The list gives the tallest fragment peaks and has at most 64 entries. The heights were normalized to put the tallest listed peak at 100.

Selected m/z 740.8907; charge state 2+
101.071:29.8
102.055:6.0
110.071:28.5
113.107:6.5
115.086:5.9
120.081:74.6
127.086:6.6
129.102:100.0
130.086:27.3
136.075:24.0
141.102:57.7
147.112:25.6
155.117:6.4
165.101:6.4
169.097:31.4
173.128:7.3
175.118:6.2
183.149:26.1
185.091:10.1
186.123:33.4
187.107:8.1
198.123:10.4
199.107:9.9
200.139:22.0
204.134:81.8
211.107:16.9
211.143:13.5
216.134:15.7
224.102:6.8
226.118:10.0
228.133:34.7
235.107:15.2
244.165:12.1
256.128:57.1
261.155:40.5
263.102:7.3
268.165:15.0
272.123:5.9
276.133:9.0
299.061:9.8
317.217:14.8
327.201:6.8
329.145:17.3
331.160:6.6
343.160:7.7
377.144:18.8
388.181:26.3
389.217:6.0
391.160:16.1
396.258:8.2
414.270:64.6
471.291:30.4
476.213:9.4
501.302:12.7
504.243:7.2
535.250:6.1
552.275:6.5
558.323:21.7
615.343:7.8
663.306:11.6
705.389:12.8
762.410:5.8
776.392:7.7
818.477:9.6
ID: SKD(+57.02)FQLFGSPLGK
Probability correct: 0.55
Lower-ranked matches: (+57.02)-SKDFQLFGSPLGK - 0.10
Precursor neutral mass: 1479.767 Da
Identified fragments (top candidate):
101.071:29.8 (Q immonium)
102.055:6.0 (unassigned)
110.071:28.5 (unassigned)
113.107:6.5 (unassigned)
115.086:5.9 (unassigned)
120.081:74.6 (F immonium)
127.086:6.6 (unassigned)
129.102:100.0 (y1-H2O)
130.086:27.3 (y1-NH3)
136.075:24.0 (unassigned)
141.102:57.7 (unassigned)
147.112:25.6 (y1)
155.117:6.4 (unassigned)
165.101:6.4 (unassigned)
169.097:31.4 (unassigned)
173.128:7.3 (unassigned)
175.118:6.2 (unassigned)
183.149:26.1 (unassigned)
185.091:10.1 (unassigned)
186.123:33.4 (y2-H2O)
187.107:8.1 (y2-NH3)
198.123:10.4 (b2-H2O)
199.107:9.9 (b2-NH3)
200.139:22.0 (unassigned)
204.134:81.8 (y2)
211.107:16.9 (unassigned)
211.143:13.5 (unassigned)
216.134:15.7 (b2)
224.102:6.8 (unassigned)
226.118:10.0 (unassigned)
228.133:34.7 (unassigned)
235.107:15.2 (unassigned)
244.165:12.1 (unassigned)
256.128:57.1 (unassigned)
261.155:40.5 (unassigned)
263.102:7.3 (unassigned)
268.165:15.0 (internal PLG)
272.123:5.9 (unassigned)
276.133:9.0 (unassigned)
299.061:9.8 (unassigned)
317.217:14.8 (y3)
327.201:6.8 (unassigned)
329.145:17.3 (unassigned)
331.160:6.6 (unassigned)
343.160:7.7 (unassigned)
377.144:18.8 (unassigned)
388.181:26.3 (b3)
389.217:6.0 (internal FQL)
391.160:16.1 (unassigned)
396.258:8.2 (y4-H2O)
414.270:64.6 (y4)
471.291:30.4 (unassigned)
476.213:9.4 (unassigned)
501.302:12.7 (y5)
504.243:7.2 (unassigned)
535.250:6.1 (b4)
552.275:6.5 (unassigned)
558.323:21.7 (y6)
615.343:7.8 (unassigned)
663.306:11.6 (b5)
705.389:12.8 (y7)
762.410:5.8 (unassigned)
776.392:7.7 (b6)
818.477:9.6 (y8)

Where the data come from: Sample organism: Rattus norvegicus. Recorded for this sample: method: nanoLC-MS/MS, data-dependent acquisition, label-free. The digesting enzyme was trypsin.